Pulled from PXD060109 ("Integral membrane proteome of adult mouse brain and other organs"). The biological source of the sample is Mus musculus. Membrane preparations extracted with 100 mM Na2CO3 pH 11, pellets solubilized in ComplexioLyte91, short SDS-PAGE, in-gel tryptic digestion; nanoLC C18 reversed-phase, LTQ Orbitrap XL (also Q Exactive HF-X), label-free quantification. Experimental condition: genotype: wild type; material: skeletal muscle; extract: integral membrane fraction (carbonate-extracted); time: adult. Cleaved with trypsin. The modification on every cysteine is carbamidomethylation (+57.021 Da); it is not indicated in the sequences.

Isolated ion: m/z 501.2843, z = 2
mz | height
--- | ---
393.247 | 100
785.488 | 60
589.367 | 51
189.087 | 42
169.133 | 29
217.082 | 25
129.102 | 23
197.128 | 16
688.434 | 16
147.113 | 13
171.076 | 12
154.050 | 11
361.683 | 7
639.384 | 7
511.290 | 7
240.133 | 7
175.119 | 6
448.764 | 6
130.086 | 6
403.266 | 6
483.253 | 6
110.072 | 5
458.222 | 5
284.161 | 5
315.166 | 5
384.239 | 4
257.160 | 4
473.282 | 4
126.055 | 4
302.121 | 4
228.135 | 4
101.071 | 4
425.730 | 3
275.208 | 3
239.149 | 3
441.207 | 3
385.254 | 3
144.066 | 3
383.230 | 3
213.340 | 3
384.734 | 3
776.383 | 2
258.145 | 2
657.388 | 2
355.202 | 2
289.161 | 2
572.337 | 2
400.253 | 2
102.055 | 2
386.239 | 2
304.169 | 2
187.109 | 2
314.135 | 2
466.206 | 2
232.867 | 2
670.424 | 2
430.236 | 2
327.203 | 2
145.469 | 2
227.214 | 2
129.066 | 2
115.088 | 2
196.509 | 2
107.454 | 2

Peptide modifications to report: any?
No, there is none to report.

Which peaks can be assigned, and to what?
101.071 imm Q; 102.055 imm E; 129.102 y1-H2O; 130.086 y1-NH3; 147.113 y1; 169.133 internal PV-CO; 187.109 internal VS; 189.087 a2; 197.128 internal PV; 217.082 b2; 228.135 internal VQ; 257.160 internal QK; 275.208 y2; 284.161 internal PVS; 314.135 b3; 315.166 internal SVQ; 383.230 internal PVSV; 384.239 y7-H2O^2; 384.734 y7-NH3^2; 385.254 y3-H2O; 386.239 y3-NH3; 393.247 y7^2; 403.266 y3; 448.764 y8-H2O^2; 511.290 internal PVSVQ; 572.337 y5-NH3; 589.367 y5; 639.384 internal PVSVQK; 670.424 y6-H2O; 688.434 y6; 785.488 y7

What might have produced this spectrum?
- SEPVSVQKK, probability 0.99